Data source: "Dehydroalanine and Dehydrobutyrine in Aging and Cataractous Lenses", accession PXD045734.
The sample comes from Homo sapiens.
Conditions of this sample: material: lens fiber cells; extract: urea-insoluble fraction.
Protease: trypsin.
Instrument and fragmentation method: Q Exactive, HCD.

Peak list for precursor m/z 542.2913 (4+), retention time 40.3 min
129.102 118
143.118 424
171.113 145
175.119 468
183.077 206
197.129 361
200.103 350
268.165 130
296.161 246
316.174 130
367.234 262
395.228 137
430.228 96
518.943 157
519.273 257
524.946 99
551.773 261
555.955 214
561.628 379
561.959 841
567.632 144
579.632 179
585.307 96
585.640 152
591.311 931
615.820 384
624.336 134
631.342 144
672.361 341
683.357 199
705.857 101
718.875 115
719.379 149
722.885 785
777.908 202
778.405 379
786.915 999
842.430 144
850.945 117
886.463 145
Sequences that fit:
* (pyro)-QLAVAQQTLKNELDRYHR | near certain, 99%
Mods: cyclisation to pyroglutamate on the N-terminus | Elemental formula: C94H152N30O29 | Precursor mass error: +0.9 ppm | Share of listed intensity explained: 72% | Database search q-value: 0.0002 | Protein: Filensin (BFSP1, Q12934) | Measured neutral mass: 2165.136 Da | Order taken from the database: Q1-A3, N11-E12, L13-D14, R15-H17
Interpreted peaks: internal-AV-CO at 143.12; internal-AV at 171.11; y(1) at 175.12; a(2) at 197.13; internal-AQ at 200.10; a(3) at 268.17; b(3) at 296.16; y(4)++ at 316.17; a(4) at 367.23; b(4) at 395.23; y(6)++ at 430.23; y(12)+++ at 524.95; y(8)++ at 551.77; y(13)+++ at 567.63; y(14)+++ at 591.31; y(9)++ at 615.82; y(15)+++ at 624.34; y(4) at 631.34; y(10)++ at 672.36; y(11)++ at 722.89; y(12)-H2O++ at 777.91; y(12)-NH3++ at 778.41; y(12)++ at 786.92; y(6)-NH3 at 842.43; y(13)++ at 850.95; y(14)++ at 886.46